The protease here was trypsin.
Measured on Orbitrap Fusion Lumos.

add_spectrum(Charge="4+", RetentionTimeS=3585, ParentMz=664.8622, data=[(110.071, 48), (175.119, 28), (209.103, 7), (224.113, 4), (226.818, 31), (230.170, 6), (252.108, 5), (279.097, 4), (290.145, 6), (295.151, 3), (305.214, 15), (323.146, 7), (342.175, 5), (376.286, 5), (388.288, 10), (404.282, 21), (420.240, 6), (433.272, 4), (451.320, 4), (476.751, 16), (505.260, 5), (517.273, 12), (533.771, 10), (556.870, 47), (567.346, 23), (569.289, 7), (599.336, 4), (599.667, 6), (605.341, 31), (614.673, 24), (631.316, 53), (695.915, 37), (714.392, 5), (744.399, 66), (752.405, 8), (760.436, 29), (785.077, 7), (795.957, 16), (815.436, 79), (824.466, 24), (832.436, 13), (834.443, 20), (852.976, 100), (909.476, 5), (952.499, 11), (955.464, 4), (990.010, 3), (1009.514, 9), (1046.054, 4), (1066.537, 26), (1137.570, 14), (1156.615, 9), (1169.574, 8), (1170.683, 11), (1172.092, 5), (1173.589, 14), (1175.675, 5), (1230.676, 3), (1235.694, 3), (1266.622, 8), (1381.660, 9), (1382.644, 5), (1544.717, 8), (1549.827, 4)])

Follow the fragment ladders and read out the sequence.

The 4+ precursor ion, m/z 664.8622, has neutral mass 2655.420 Da.

y series, C-terminal residue first, counted from water plus a proton (19.018):
y1 175.119: +156.101 = R
y2 290.145: +115.026 = D
y4 517.273: +227.128 = a gap (could be A + R, or L/I + N, or Q + V, in either order)
y5 631.316: +114.043 = N
y6 744.399: +113.083 = L/I
y7 815.436: +71.037 = A
y8 952.499: +137.063 = H
y9 1009.514: +57.015 = G
y10 1066.537: +57.023 = G
y11 1137.570: +71.033 = A
y12 1266.622: +129.052 = E
y14 1544.717: +278.095 = a gap (could be D + Y, or F + M, or M + M(+15.99), in either order)
Intact peptide (MH+) less the final y ion: 1111.71 = residues left unassigned

b ions in order from the N-terminus, measured from a proton (1.007):
b1 404.282: +403.275 = V with the terminal +304.21
b2 567.346: +163.064 = Y

Across the two ladders, b 567.346 to the complement of y 1544.717: 545.37 = a gap (could be K(+304.21) + L/I, in either order)

Sequence with mass gaps: (tmtpro)-VY[545.37 Da][278.095 Da]EAGGHALN[227.128 Da]DR. L stands for leucine or isoleucine, which have the same mass.

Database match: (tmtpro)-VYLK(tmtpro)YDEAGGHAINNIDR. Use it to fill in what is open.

LK(tmtpro) accounts for the 545.37 gap (calc. 545.386).
YD accounts for the 278.095 gap (calc. 278.090).
NI accounts for the 227.128 gap (calc. 227.127).
The peptide's calculated mass is 2655.427 Da.

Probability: 0.99
Interpreted peaks: 110.071 Imm-H, 175.119 y1, 209.103 internal HA, 252.108 internal GGH, 279.097 internal YD, 290.145 y2, 305.214 intact tag, 323.146 internal AGGH, 342.175 internal INN, 376.286 a1, 404.282 b1, 476.751 y8++, 505.260 y9++, 517.273 y4, 533.771 y10++, 556.870 b4++, 567.346 b2, 569.289 y11++, 614.673 b11+++, 631.316 y5, 695.915 b6++, 744.399 y6, 760.436 b7++, 795.957 b8++, 815.436 y7, 824.466 b9++, 852.976 b10++, 952.499 y8, 1009.514 y9, 1066.537 y10, 1137.570 y11, 1266.622 y12, 1544.717 y14